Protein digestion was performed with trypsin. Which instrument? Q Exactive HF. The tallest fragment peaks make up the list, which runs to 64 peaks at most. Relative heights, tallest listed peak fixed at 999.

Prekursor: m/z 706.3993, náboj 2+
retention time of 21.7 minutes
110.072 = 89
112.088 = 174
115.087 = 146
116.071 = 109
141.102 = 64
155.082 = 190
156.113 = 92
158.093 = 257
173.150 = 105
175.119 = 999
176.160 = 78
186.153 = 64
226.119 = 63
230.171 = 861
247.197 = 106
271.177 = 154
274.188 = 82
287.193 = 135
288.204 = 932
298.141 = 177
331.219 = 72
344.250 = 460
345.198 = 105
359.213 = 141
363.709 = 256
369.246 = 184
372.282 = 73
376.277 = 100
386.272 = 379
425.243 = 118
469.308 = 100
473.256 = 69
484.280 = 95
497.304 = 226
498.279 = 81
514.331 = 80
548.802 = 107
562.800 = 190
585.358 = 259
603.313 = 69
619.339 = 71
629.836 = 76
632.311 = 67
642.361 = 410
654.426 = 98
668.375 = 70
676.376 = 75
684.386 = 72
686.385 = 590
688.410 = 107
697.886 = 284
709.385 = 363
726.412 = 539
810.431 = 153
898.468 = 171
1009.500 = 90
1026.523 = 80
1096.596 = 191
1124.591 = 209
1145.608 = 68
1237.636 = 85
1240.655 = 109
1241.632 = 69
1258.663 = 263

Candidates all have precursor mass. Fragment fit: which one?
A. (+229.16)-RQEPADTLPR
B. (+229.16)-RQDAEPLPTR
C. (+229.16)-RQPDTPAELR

C fits best. The matched b and y ions number 6 for A, 6 for B and 12 for C.

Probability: 0.99
Assignments: 112.09 (imm R-NH3), 158.09 (y1-NH3), 175.12 (y1), 226.12 (int. QP), 230.17 (cleaved tag), 271.18 (y2-NH3), 288.20 (y2), 298.14 (int. PAE), 386.27 (b1), 497.30 (b2-NH3), 498.28 (b7++), 514.33 (b2), 562.80 (b8++), 619.34 (b9++), 668.38 (y6-H2O), 686.39 (y6), 697.89 (p-NH3++), 709.39 (b4-NH3), 726.41 (b4), 810.43 (b5-NH3), 898.47 (y8), 1009.50 (y9-NH3), 1026.52 (y9), 1096.60 (a8), 1124.59 (b8)